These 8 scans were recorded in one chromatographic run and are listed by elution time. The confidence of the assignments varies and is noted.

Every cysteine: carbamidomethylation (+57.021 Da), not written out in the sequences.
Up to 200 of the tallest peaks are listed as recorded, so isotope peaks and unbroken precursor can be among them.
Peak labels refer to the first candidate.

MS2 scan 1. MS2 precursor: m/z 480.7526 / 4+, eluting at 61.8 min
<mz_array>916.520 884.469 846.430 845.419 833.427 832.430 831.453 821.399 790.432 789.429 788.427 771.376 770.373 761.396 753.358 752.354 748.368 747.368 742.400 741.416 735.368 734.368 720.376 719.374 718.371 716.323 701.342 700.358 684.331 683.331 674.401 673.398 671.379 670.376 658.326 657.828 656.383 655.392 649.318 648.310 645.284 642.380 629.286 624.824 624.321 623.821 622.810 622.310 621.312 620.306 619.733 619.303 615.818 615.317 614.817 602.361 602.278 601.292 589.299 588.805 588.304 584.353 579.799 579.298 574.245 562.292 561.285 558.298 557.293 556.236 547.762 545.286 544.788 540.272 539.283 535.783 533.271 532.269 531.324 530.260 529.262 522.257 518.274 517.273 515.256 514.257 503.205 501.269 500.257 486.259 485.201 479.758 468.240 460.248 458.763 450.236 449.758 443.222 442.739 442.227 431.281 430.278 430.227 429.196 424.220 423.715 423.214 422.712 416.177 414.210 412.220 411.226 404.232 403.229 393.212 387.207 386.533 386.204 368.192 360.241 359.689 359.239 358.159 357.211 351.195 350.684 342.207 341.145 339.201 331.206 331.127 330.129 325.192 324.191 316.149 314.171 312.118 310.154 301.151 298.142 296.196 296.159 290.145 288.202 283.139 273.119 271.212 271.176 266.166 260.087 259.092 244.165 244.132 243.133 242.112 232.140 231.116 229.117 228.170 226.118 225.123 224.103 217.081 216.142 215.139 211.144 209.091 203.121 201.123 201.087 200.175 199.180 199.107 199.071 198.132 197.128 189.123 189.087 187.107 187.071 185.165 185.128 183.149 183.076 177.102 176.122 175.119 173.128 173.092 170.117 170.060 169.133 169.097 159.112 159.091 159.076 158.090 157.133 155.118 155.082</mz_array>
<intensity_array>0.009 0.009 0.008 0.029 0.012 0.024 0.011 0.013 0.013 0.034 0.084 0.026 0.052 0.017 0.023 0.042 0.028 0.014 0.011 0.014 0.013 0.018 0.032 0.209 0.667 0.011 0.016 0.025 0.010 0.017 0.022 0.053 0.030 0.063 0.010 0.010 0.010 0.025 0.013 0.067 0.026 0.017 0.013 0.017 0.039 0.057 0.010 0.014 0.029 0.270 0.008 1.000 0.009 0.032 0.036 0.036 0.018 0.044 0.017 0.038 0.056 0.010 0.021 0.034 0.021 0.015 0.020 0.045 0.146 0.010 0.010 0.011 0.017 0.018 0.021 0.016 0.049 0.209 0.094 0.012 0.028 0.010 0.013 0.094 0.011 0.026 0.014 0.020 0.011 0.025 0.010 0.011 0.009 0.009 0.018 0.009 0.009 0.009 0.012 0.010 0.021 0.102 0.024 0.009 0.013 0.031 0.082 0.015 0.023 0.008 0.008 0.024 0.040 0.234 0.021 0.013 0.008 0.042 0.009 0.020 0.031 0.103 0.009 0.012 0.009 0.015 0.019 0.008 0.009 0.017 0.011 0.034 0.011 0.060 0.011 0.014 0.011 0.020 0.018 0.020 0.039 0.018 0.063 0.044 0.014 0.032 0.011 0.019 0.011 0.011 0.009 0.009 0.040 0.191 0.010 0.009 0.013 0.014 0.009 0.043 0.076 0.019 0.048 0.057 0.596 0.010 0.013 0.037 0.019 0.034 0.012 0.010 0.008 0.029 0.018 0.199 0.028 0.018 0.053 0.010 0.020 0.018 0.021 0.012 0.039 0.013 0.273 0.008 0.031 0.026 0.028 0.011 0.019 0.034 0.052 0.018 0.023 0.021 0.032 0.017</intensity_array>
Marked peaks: no assignments
Proposed sequence: none found
Several fragments fit a peptide of similar m/z: DKGDLPGSLG (2+, m/z 479.74): 189.12 (y2), 244.13 (b2), 301.15 (b3), 416.18 (b4), 430.23 (y5), 529.26 (b5), 770.37 (b8)

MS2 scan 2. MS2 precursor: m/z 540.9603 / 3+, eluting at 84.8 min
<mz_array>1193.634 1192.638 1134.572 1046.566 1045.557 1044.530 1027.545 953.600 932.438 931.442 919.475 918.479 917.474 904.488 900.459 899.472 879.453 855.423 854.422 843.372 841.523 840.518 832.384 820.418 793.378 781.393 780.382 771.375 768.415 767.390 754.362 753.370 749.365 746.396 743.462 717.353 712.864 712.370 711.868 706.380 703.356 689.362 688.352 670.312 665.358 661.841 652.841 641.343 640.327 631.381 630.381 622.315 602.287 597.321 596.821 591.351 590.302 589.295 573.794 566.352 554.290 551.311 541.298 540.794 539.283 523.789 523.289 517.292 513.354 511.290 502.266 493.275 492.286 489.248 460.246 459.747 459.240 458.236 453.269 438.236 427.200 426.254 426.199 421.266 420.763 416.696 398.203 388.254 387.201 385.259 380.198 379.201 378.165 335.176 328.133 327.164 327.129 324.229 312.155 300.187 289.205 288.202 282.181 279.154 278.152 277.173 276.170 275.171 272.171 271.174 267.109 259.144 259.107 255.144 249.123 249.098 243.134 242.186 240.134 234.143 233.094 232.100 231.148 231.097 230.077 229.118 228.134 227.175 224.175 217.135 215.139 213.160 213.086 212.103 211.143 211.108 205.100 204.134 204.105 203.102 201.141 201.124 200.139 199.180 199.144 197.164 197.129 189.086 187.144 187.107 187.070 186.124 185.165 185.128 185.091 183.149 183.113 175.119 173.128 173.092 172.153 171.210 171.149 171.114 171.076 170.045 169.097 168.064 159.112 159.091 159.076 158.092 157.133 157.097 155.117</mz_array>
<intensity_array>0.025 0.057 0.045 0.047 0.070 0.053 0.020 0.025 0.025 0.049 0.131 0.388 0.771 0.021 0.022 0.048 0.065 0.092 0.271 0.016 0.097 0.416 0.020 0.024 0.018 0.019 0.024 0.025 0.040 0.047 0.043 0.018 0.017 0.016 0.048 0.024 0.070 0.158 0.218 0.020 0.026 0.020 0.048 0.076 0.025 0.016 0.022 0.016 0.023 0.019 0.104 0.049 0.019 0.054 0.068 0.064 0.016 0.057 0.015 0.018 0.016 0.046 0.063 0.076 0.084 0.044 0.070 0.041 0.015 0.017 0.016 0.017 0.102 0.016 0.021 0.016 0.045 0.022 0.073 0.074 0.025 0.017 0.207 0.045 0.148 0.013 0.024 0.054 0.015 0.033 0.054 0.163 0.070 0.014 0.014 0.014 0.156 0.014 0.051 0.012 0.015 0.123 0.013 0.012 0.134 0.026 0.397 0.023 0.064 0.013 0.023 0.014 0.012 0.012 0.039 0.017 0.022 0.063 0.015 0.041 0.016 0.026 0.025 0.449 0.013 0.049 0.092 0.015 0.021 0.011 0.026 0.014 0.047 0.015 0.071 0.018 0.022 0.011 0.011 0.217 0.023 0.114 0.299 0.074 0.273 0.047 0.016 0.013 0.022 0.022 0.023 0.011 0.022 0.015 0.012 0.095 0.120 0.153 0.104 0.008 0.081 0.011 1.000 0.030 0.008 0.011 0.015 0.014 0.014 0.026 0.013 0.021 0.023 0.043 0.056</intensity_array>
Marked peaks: no assignments
Proposed sequence: no reliable match

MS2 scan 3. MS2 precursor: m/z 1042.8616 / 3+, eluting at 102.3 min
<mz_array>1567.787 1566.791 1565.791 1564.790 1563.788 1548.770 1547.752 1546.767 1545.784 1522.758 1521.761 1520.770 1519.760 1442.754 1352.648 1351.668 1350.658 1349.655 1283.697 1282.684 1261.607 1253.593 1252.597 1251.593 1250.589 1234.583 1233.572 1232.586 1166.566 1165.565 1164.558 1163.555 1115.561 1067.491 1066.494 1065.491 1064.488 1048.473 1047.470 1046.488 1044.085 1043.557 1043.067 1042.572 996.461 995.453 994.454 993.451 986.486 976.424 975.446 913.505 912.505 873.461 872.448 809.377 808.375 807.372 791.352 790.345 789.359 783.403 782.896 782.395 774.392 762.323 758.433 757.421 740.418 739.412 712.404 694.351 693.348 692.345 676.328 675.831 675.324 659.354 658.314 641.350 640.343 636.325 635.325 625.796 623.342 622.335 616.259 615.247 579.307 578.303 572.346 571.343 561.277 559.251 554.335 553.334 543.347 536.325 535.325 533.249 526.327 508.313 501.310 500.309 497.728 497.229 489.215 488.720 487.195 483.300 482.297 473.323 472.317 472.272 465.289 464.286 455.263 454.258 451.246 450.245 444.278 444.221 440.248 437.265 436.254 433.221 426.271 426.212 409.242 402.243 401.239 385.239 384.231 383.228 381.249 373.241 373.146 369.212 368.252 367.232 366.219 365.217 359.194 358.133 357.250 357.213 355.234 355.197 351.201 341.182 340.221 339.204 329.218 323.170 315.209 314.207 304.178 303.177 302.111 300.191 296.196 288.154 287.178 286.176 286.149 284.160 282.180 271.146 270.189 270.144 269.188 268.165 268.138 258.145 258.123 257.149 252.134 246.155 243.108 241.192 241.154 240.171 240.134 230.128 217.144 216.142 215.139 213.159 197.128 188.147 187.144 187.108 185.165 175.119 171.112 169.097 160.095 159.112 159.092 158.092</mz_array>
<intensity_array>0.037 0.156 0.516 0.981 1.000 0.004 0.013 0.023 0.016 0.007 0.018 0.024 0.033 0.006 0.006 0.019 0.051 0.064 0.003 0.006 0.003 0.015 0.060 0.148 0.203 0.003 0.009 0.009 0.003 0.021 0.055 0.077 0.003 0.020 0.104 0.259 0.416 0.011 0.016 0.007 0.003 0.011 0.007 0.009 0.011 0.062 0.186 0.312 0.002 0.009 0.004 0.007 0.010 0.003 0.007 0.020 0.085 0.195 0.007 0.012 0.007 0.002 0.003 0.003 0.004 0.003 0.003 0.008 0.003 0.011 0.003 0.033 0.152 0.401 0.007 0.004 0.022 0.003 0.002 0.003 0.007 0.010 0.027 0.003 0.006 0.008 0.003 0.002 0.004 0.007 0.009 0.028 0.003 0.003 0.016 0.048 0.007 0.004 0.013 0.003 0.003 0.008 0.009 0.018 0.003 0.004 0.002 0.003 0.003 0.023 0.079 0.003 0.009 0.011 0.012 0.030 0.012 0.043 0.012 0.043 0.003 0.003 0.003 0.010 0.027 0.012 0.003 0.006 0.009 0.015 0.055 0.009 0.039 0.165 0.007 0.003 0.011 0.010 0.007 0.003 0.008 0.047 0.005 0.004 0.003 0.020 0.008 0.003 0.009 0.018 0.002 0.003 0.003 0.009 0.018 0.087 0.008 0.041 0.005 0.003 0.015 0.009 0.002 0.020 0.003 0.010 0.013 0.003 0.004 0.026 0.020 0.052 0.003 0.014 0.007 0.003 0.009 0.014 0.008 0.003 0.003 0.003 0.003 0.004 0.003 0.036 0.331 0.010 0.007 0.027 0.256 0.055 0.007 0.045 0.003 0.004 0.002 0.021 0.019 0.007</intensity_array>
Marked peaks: no assignments
Proposed sequence: unknown

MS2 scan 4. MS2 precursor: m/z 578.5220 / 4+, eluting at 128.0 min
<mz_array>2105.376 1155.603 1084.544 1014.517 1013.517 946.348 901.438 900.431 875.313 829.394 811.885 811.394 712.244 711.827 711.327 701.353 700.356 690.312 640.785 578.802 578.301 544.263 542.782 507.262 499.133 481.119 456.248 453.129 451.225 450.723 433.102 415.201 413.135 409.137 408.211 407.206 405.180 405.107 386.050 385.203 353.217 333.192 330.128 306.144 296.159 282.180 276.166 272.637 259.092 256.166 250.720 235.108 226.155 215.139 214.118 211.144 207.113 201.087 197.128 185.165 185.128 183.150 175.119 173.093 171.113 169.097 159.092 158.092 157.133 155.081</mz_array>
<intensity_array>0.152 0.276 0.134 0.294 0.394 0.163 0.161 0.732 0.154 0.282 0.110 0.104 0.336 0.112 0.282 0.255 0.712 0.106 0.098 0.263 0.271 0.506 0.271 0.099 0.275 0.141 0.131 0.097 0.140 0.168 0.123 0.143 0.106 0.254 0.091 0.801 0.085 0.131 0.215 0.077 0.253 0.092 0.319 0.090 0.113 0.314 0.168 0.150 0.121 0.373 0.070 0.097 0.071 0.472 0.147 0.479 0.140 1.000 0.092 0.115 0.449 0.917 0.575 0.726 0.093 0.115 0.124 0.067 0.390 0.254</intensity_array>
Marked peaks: no assignments
Proposed sequence: unidentified

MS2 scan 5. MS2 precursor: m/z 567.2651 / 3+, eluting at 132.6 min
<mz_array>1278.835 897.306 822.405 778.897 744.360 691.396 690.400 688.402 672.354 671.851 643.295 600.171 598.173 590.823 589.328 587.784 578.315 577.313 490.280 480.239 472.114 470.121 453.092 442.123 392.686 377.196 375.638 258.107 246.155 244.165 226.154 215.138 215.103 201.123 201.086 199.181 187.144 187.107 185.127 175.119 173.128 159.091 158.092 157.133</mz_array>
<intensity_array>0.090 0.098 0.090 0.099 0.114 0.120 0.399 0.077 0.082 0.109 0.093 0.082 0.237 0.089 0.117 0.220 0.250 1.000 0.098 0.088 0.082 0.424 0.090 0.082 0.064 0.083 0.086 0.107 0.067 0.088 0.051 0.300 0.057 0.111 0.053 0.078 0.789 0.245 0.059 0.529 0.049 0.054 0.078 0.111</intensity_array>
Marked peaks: no assignments
Proposed sequence: unassigned

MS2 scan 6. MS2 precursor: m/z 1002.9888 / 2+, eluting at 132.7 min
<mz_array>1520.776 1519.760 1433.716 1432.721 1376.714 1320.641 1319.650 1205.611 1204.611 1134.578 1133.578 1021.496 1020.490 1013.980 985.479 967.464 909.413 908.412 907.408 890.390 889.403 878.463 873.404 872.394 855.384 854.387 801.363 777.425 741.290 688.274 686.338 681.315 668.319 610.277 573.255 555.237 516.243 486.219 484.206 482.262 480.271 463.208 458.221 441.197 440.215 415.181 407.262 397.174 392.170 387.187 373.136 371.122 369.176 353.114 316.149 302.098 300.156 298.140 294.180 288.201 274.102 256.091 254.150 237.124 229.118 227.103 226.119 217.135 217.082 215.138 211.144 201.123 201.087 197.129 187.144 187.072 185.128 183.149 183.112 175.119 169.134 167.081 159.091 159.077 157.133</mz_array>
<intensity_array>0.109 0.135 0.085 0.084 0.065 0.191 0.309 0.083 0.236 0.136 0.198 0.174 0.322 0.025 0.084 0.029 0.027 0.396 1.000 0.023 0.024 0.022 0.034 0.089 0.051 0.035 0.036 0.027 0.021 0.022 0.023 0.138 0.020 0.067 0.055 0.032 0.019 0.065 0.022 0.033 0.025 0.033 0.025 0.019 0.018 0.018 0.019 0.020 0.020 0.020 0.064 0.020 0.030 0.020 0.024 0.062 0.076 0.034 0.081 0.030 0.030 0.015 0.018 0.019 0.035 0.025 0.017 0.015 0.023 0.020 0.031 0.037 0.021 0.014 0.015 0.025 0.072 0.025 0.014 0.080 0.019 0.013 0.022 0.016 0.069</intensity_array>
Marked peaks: no assignments
Proposed sequence: no reliable match

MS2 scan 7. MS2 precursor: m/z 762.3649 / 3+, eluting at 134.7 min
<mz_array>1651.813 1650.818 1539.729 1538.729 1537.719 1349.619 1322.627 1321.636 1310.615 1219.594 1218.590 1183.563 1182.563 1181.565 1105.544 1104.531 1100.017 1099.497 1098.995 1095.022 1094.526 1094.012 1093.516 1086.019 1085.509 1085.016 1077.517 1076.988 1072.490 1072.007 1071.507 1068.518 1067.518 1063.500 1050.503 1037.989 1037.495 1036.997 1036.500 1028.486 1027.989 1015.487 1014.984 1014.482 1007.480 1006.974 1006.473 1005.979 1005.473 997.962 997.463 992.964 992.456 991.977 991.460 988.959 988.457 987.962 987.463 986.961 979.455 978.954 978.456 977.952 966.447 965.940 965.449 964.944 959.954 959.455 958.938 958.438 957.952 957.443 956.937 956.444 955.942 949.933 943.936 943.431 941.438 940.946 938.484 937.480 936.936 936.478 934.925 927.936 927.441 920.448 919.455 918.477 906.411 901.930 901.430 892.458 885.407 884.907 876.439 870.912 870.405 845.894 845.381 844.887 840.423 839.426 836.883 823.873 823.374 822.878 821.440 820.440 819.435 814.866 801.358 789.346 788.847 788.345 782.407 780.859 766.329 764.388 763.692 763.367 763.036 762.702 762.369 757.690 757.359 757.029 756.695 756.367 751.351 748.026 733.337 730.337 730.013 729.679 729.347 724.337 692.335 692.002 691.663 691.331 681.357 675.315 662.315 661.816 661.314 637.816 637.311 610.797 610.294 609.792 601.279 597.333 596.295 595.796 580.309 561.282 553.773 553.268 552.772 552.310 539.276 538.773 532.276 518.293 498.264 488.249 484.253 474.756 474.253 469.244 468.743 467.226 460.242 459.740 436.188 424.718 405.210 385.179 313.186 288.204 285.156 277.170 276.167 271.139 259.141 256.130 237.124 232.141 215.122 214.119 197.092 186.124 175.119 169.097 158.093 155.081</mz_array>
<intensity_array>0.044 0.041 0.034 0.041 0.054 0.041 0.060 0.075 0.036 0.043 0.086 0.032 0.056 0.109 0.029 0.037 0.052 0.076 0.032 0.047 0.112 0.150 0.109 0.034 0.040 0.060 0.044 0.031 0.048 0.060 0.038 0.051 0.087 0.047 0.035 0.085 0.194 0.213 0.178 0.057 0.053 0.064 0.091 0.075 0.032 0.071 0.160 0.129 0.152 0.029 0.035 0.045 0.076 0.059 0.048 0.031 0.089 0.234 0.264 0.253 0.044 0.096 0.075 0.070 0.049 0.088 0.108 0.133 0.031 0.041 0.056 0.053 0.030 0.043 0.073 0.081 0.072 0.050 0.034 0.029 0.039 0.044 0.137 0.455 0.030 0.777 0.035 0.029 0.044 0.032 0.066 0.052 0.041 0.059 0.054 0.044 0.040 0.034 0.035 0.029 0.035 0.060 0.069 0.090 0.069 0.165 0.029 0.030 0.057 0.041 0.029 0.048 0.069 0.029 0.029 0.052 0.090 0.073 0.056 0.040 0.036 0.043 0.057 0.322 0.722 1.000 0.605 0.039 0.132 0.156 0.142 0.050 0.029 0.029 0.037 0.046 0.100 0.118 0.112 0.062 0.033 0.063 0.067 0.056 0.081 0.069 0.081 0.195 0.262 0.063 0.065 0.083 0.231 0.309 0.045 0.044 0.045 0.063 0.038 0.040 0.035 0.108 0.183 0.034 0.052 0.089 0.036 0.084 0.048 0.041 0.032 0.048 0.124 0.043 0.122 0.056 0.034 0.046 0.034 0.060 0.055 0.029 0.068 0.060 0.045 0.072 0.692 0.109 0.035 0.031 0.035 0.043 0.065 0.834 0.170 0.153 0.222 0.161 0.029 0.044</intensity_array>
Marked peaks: 158.09 (y1-NH3), 175.12 (y1), 186.12 (a2), 197.09 (b2-NH3), 214.12 (b2), 215.12 (b2 M+1), 271.14 (b3), 285.16 (internal-NGL), 424.72 (y7-H2O++), 691.33 (y19+++), 691.66 (y19+++ M+1), 692.00 (y19+++ M+2), 692.34 (y19+++ M+3), 729.35 (y20+++), 729.68 (y20+++ M+1), 730.01 (y20+++ M+2), 756.37 (y13++), 756.70 (p-NH3+++), 757.03 (p-NH3+++ M+1), 757.36 (p-NH3+++ M+2), 757.69 (p-NH3+++ M+3), 762.37 (p+++), 762.70 (p+++ M+1), 763.04 (p+++ M+2), 763.37 (p+++ M+3), 1027.99 (y19-NH3++), 1028.49 (y19-NH3++ M+1), 1036.50 (y19++), 1037.00 (y19++ M+1), 1037.50 (y19++ M+2), 1037.99 (y19++ M+3), 1077.52 (y9), 1085.02 (y20-NH3++), 1085.51 (y20-NH3++ M+1), 1086.02 (y20-NH3++ M+2), 1093.52 (y20++), 1094.01 (y20++ M+1), 1651.81 (y15-CH4SO)
Proposed sequence: VNGLGEGM(+15.99)VFTSPNEAEKAYR
Probability: 0.50

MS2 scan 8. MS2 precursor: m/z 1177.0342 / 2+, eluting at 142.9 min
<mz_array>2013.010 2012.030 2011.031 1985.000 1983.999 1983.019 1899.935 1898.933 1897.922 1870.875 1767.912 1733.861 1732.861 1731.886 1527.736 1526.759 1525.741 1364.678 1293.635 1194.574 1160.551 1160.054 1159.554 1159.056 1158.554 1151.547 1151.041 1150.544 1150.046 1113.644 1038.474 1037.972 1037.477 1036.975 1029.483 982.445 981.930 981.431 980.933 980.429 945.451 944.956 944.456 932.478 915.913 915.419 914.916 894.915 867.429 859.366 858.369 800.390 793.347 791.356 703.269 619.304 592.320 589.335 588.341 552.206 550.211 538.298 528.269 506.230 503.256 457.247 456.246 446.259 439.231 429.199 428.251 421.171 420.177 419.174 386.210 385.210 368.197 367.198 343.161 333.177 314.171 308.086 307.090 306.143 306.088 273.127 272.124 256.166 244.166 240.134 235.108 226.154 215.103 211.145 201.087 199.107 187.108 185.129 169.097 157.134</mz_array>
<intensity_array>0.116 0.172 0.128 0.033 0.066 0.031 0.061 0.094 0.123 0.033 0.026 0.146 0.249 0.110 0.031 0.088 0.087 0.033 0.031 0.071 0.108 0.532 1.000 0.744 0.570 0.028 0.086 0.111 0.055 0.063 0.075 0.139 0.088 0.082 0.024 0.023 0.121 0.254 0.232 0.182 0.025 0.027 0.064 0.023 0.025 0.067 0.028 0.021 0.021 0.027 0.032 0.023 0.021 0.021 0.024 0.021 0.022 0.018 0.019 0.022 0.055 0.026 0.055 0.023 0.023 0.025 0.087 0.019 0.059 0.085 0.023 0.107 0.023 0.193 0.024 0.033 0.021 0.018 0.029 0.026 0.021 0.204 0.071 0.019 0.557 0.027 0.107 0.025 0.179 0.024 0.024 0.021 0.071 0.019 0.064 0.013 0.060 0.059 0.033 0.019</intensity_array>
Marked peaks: no assignments
Proposed sequence: unassigned

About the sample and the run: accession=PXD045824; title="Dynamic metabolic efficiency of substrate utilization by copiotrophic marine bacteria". Species listed for the study: Alteromonas macleodii and Ruegeria pomeroyi DSS-3. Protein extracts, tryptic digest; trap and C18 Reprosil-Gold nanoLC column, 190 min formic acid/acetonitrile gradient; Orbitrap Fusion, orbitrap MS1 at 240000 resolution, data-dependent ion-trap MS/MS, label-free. Sample conditions: strain: DSS-3; material: cells; medium: acetate. Digestion: trypsin. The measurements were made on Orbitrap Fusion.